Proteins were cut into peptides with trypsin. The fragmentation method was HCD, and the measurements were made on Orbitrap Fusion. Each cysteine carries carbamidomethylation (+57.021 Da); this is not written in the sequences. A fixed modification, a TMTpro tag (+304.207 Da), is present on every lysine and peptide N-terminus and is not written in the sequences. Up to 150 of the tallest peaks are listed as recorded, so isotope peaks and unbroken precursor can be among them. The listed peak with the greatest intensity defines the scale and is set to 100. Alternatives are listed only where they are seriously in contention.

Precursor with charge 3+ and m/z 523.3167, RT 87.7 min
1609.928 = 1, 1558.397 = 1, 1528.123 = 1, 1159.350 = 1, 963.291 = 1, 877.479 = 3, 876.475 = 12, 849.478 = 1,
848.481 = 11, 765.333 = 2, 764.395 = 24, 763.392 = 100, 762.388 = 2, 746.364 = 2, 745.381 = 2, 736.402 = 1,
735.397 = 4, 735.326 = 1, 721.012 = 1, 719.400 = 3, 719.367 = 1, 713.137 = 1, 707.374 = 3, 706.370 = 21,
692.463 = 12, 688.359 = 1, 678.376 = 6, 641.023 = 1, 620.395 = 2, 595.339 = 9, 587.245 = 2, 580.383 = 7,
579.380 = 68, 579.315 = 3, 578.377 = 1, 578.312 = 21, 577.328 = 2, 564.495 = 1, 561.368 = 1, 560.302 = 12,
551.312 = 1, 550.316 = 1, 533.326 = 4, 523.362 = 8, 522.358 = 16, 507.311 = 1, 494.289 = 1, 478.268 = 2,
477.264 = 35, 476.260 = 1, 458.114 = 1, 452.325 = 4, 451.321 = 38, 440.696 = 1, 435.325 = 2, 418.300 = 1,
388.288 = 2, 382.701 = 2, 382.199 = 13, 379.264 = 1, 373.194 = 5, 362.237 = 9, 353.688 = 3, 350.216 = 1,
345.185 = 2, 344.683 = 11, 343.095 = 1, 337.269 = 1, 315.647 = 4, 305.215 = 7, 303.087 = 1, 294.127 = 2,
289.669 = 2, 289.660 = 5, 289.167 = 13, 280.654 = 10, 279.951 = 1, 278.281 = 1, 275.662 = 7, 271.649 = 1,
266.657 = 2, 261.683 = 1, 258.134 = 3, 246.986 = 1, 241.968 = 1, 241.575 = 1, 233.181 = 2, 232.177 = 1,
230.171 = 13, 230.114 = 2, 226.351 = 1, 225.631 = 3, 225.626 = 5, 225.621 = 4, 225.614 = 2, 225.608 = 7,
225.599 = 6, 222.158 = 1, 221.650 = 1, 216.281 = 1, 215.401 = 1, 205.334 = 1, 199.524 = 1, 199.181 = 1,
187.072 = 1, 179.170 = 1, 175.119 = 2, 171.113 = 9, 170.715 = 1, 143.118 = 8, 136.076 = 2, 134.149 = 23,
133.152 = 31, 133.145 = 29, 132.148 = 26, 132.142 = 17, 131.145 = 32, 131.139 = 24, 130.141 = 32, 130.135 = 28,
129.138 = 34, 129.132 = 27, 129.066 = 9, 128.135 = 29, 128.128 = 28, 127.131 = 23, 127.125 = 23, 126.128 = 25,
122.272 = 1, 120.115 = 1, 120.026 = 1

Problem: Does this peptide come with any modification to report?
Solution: No modification to report.

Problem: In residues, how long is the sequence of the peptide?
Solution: It contains 10 residues.

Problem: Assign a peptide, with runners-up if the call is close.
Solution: GDTQGLLGAK
Estimated confidence: 0.99
Alternative assignments: nothing close

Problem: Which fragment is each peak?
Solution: [(451.321, "y1"), (261.683, "y2^2"), (579.380, "y3"), (692.463, "y4"), (362.237, "b1"), (477.264, "b2"), (578.312, "b3"), (706.370, "b4"), (763.392, "b5"), (876.475, "b6"), (561.368, "y3-18"), (595.339, "y9-17^2"), (560.302, "b3-18"), (688.359, "b4-18"), (745.381, "b5-18"), (746.364, "b5-17"), (550.316, "a3"), (678.376, "a4"), (735.397, "a5"), (848.481, "a6"), (129.066, "internal-GA"), (143.118, "internal-GL-28"), (171.113, "internal-GL"), (230.114, "internal-TQ"), (305.215, "intact tag"), (126.128, "reporter"), (127.125, "reporter"), (127.131, "reporter"), (128.128, "reporter"), (128.135, "reporter"), (129.132, "reporter"), (129.138, "reporter"), (130.135, "reporter"), (130.141, "reporter"), (131.139, "reporter"), (131.145, "reporter"), (132.142, "reporter"), (132.148, "reporter"), (133.145, "reporter"), (133.152, "reporter"), (134.149, "reporter"), (452.325, "y1 13C"), (478.268, "b2 13C"), (579.315, "b3 13C"), (580.383, "y3 13C"), (707.374, "b4 13C"), (736.402, "a5 13C"), (764.395, "b5 13C"), (849.478, "a6 13C"), (877.479, "b6 13C")]